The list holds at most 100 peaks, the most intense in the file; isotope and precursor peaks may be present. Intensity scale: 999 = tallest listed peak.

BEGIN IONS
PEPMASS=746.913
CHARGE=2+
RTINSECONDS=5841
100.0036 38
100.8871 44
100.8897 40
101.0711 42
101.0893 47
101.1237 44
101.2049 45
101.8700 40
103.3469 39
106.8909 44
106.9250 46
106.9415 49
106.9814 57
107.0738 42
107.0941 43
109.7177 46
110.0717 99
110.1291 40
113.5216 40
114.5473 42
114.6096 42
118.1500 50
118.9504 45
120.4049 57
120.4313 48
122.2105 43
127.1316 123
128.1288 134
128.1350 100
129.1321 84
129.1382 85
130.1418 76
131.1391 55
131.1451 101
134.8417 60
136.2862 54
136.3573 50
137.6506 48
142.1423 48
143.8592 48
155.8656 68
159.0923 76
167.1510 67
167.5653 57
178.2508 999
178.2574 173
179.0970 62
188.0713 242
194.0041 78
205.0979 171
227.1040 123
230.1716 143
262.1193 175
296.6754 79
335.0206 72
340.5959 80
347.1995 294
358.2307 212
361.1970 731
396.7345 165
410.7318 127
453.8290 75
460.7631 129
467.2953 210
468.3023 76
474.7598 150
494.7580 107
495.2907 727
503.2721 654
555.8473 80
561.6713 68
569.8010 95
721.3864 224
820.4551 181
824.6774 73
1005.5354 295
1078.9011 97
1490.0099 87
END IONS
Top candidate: [TMT6plex]-QHPEVQGILGW
Match confidence: 99%
Intensity explained: 45% | Cleavages seen: 8 of 10 | Source protein: 4-hydroxy-3-methylbut-2-enyl diphosphate reductase (ispH, B8G2Q3) | Protein positions: 120-130 | Organism: Desulfitobacterium hafniense | Specificity: one end was not made by the enzyme | Residues the ladder does not order: P3-E4
Peak identities:
y1: 205.0979
y2: 262.1193
b1: 358.2307
b2: 495.2907
b4: 721.3864
b5: 820.4551
b5++: 410.7318
b6++: 474.7598
b7: 1005.5354
b7++: 503.2721
b7-NH3++: 494.7580
a2: 467.2953
immonium Q: 101.0711
immonium H: 110.0717
immonium W: 159.0923
cleaved tag: 230.1716
reporter: 127.1316
reporter: 128.1288
reporter: 128.1350
reporter: 129.1321
reporter: 129.1382
reporter: 130.1418
reporter: 131.1391
reporter: 131.1451
a2 isotope: 468.3023

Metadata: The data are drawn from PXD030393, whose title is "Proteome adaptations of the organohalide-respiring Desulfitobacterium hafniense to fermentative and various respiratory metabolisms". Species of origin: Desulfitobacterium hafniense DCB-2. The sample: strain: DCB-2; material: cells; extract: OFF-Gel peptide fraction; fraction: 04. Digestion: trypsin. Precursors were fragmented using HCD; instrument: Orbitrap Fusion Lumos.